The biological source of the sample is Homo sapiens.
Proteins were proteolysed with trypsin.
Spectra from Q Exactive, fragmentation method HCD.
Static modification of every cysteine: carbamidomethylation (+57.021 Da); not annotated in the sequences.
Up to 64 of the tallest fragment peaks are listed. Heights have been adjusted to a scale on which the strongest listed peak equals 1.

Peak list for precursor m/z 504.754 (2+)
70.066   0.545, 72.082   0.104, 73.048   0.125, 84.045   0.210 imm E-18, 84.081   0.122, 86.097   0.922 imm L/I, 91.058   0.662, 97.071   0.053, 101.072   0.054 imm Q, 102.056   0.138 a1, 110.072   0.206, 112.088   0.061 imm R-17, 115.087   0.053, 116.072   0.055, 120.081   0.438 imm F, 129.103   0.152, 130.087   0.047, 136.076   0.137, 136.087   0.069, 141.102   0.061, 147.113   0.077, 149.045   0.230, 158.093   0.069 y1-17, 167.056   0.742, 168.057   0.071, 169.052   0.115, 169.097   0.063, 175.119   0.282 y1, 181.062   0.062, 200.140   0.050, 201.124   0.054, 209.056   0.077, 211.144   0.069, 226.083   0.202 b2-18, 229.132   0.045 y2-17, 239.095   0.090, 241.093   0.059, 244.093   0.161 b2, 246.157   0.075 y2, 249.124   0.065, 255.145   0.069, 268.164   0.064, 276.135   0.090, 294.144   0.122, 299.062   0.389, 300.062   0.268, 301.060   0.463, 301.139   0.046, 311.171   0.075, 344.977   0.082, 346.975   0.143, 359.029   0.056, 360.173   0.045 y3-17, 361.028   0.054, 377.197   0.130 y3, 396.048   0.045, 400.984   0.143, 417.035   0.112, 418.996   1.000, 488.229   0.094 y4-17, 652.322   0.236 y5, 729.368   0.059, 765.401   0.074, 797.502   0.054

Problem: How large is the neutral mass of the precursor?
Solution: 1007.493 Da, obtained as 2 × (m/z − 1.00728).

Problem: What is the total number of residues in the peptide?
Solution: 8 residues in total.

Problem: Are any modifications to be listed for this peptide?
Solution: No, there is none to report.

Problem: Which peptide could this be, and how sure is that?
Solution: ENIFQMAR
How sure: almost certain

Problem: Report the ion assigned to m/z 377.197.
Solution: The peak at m/z 377.197 comes from y3, that is, the last 3 residues (MAR), charge 1+.

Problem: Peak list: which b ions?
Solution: b2.

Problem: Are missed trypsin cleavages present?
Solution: None.

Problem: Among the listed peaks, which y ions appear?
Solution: y1, y2, y3 and y5.